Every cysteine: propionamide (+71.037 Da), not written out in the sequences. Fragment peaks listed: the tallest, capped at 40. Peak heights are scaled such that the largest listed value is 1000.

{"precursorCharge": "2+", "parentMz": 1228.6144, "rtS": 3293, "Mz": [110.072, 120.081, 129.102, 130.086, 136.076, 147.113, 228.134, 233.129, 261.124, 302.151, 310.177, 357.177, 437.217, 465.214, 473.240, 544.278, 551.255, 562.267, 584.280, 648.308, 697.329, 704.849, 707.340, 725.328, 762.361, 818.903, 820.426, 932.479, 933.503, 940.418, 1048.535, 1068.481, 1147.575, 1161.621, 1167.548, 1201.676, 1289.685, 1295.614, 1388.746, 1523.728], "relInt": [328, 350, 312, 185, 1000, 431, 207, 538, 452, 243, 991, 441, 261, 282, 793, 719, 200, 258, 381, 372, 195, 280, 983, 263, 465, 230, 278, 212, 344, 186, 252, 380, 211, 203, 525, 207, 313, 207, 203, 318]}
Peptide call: PYFGPYSQQVQLDLIYAYYK
Match probability: 65%
Next best: YPFGPYSQQVQLDLIYAYYK - 10%; other - 25%
Peak assignments (top candidate): 120.08 (Imm-F), 129.10 (y1-18), 130.09 (y1-17), 136.08 (Imm-Y), 147.11 (y1), 228.13 (int. QV), 233.13 (a2), 261.12 (b2), 302.15 (int. FGP), 310.18 (y2), 357.18 (int. QLD), 437.22 (a4), 465.21 (b4), 473.24 (y3), 544.28 (y4), 562.27 (b5), 707.34 (y5), 725.33 (b6), 820.43 (y6), 933.50 (y7), 940.42 (b8), 1048.54 (y8), 1068.48 (b9), 1161.62 (y9), 1167.55 (b10), 1289.69 (y10), 1295.61 (b11), 1388.75 (y11), 1523.73 (b13)

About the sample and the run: The digest was prepared with trypsin. The data come from Q Exactive.